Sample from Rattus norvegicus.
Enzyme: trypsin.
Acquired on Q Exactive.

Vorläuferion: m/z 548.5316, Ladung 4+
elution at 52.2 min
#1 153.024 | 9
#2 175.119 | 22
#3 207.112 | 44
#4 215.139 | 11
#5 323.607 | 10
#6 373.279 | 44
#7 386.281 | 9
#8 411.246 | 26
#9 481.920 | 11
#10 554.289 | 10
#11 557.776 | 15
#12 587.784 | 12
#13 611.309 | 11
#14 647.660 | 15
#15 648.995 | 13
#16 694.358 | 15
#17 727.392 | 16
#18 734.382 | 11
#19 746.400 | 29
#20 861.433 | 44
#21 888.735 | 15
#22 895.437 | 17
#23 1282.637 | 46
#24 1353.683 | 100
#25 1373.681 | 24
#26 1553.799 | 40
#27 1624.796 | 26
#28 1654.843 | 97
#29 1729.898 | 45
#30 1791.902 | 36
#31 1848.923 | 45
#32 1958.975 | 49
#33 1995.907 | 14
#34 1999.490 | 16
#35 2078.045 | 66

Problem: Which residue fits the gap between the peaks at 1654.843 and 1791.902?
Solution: Peak-to-peak difference 137.059; matches histidine (H), residue mass 137.059.

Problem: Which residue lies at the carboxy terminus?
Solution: Arginine, i.e. R.

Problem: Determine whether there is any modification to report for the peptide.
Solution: No reportable modification.

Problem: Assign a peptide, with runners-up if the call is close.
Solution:
  LTQGHTTVAELTQREDVHR [fairly high, 90%]

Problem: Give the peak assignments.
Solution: 175.119 (y1), 215.139 (b2), 411.246 (y3), 1282.637 (y10), 1353.683 (y11), 1553.799 (y13), 1654.843 (y14), 1791.902 (y15), 1848.923 (y16), 1958.975 (y17-H2O), 2078.045 (y18)